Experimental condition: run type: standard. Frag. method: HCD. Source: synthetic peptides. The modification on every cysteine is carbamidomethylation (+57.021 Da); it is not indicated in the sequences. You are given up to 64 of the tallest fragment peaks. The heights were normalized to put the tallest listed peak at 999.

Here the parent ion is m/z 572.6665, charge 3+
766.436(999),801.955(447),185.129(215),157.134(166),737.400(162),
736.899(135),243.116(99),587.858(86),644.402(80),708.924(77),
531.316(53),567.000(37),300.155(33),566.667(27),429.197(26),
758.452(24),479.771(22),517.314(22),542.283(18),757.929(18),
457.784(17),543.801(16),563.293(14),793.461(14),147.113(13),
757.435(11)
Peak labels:
147.113: y1
157.134: a2
185.129: b2
300.155: b3
429.197: b4
457.784: y7^2
479.771: b8^2
517.314: y4
531.316: y8^2
542.283: b5
543.801: b9^2
566.667: prec-H2O^3
567.000: prec-H2O^3 13C
587.858: y9^2
644.402: y10^2
708.924: y11^2
757.435: y12-H2O^2
757.929: y12-NH3^2
758.452: y6
766.436: y12^2
801.955: y13^2
Top hit: LADELLFRQIAWIK - very high
Elemental formula: C82H130N20O20
Theoretical neutral mass: 1714.9770 Da
Precursor error: +0.4 ppm
Intensity explained: 85%
Bonds covered: 11 of 13
Neutral mass: 1714.978 Da